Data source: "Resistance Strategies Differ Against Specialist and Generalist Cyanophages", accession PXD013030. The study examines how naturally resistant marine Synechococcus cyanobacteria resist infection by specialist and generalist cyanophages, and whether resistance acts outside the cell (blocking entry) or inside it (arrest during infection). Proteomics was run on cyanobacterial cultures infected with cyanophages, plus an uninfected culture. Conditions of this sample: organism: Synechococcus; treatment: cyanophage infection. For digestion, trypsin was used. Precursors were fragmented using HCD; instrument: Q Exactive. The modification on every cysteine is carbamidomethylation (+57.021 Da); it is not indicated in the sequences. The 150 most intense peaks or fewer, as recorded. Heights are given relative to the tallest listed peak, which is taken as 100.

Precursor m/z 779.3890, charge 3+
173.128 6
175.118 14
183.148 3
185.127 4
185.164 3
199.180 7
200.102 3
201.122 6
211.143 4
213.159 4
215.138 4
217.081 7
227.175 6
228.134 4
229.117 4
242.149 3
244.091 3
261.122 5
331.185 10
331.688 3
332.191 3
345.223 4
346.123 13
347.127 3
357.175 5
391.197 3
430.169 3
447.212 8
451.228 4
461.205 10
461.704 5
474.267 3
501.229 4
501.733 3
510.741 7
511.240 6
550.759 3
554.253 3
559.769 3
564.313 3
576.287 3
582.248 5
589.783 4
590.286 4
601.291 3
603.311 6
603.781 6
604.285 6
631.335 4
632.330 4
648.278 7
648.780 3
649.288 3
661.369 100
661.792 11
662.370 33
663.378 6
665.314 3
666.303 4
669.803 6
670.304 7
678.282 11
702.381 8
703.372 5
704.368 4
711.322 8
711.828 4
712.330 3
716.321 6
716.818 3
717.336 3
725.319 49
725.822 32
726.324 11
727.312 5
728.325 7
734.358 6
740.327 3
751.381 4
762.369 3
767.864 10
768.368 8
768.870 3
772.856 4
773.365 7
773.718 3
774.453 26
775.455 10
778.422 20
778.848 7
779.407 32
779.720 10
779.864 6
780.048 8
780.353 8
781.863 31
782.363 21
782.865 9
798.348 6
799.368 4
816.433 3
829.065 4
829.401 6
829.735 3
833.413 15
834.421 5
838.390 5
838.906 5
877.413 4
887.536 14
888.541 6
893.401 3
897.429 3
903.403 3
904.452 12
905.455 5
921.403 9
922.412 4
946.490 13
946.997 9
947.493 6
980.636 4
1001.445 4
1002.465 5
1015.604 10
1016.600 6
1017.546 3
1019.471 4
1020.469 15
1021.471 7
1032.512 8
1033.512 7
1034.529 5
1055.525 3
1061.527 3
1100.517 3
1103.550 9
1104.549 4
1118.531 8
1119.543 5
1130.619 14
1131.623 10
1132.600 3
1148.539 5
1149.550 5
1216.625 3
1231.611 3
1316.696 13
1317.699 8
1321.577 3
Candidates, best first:
- TDEVHTTHVWDQLIPIFER	almost certain, 99%
Molecular formula: C106H158N28O32
Calculated monoisotopic mass: 2335.1597 Da
Precursor error: -6.2 ppm
Explained intensity: 55%
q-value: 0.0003
Observed mass: 2335.145 Da
Residues whose order the peaks leave open: T1-D2, T6-H8, F17-E18
Identified fragments: 175.118 y1, 183.148 internal-IP-CO, 199.180 internal-LI-CO, 201.122 internal-EV-CO, 211.143 internal-IP, 217.081 b2, 227.175 internal-LI, 229.117 internal-EV, 242.149 internal-QL, 244.091 internal-DQ, 331.185 y5(2+), 331.688 y5(2+) M+1, 346.123 b3, 347.127 b3 M+1, 357.175 internal-DQL, 430.169 internal-WDQ, 451.228 y3, 461.205 b8(2+), 461.704 b8(2+) M+1, 510.741 b9(2+), 511.240 b9(2+) M+1, 554.253 a5, 564.313 y4, 582.248 b5, 603.781 b10(2+), 604.285 b10(2+) M+1, 661.369 y5, 662.370 y5 M+1, 663.378 y5 M+2, 716.321 b12-H2O(2+), 716.818 b12-H2O(2+) M+1, 725.319 b12(2+), 725.822 b12(2+) M+1, 726.324 b12(2+) M+2, 772.856 b13-H2O(2+), 773.718 parent-NH3(3+), 774.453 y6, 775.455 y6 M+1, 781.863 b13(2+), 782.363 b13(2+) M+1, 782.865 b13(2+) M+2, 887.536 y7, 888.541 y7 M+1, 903.403 b8-H2O, 921.403 b8, 922.412 b8 M+1, 946.490 y15(2+), 946.997 y15(2+) M+1, 947.493 y15(2+) M+2, 1002.465 b9-H2O, 1020.469 b9, 1021.471 b9 M+1, 1130.619 y9, 1131.623 y9 M+1, 1316.696 y10, 1317.699 y10 M+1, 1321.577 b11